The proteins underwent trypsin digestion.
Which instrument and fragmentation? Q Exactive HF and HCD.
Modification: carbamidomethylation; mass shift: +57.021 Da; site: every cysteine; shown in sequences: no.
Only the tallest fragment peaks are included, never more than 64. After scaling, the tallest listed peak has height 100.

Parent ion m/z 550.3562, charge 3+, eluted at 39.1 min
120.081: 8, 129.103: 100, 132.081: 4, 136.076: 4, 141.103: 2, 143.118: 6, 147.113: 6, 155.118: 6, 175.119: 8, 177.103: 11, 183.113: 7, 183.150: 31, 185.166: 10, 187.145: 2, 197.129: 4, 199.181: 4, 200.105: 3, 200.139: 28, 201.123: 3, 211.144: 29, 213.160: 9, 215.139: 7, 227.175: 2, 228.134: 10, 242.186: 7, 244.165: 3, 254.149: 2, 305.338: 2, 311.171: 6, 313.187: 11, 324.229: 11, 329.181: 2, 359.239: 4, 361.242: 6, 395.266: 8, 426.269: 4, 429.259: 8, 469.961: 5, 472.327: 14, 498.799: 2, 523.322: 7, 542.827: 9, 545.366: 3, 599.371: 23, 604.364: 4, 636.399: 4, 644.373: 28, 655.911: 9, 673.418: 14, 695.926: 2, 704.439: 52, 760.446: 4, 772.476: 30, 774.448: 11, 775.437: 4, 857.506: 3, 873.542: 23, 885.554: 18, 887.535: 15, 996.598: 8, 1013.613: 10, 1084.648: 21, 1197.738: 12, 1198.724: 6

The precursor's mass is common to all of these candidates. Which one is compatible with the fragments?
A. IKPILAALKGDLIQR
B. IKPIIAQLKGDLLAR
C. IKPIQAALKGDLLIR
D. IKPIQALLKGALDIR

The answer is B, IKPIIAQLKGDLLAR. Per candidate, the matched b and y ions number 10 for A, 14 for B, 6 for C and 9 for D.

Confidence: high, 99%
Ion assignments: 175.119 y1, 359.239 y3, 472.327 y4, 644.373 y6, 772.476 y7, 885.554 y8, 1013.613 y9, 1084.648 y10, 542.827 y10++, 1197.738 y11, 599.371 y11++, 655.911 y12++, 704.439 y13++, 469.961 y13+++, 242.186 b2, 498.799 y9-NH3++, 695.926 y13-NH3++, 313.187 int(IAQ), 324.229 int(PII), 395.266 int(PIIA), 426.269 int(IIAQ), 523.322 int(PIIAQ)
Probable co-eluting peptide: NLTVQALTLK (2+, m/z 550.84): 147.113 y1, 228.134 b2, 329.181 b3, 361.242 y3, 545.366 y5, 873.542 y8